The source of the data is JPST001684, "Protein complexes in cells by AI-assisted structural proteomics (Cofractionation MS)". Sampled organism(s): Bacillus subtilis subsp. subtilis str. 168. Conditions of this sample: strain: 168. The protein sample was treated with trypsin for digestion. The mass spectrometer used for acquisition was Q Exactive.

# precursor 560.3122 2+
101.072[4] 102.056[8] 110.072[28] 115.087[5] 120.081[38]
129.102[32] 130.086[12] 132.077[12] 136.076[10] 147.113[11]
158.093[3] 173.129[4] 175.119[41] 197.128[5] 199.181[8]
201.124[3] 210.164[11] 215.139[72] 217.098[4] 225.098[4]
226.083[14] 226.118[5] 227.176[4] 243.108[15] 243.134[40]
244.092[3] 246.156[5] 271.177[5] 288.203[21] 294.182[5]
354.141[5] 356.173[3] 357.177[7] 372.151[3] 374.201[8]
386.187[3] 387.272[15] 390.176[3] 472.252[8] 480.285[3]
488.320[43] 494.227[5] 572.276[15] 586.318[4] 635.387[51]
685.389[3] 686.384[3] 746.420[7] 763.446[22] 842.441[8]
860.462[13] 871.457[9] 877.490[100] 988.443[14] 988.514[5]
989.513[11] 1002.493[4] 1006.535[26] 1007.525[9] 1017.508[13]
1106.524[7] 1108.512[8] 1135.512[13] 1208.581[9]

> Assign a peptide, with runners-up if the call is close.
{"IENQFTVLR": "confident"}

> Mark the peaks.
175.119 → y1
288.203 → y2
387.272 → y3
488.320 → y4
635.387 → y5
763.446 → y6
877.490 → y7
1006.535 → y8
243.134 → b2
357.177 → b3
158.093 → y1-NH3
271.177 → y2-NH3
746.420 → y6-NH3
860.462 → y7-NH3
988.514 → y8-H2O
989.513 → y8-NH3
215.139 → a2
173.129 → int TV-CO
201.124 → int TV
226.083 → int EN-H2O
243.108 → int NQ
244.092 → int EN
354.141 → int ENQ-H2O
372.151 → int ENQ
390.176 → int NQF
101.072 → imm(Q)
102.056 → imm(E)
120.081 → imm(F)

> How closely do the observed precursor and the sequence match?
That is an error of +1.3 ppm, since the calculated m/z is 560.3115.

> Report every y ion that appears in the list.
y1, y2, y3, y4, y5, y6, y7 and y8.

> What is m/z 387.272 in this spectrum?
Assignment for m/z 387.272: y3, i.e. the last 3 residues (VLR), charge 1+.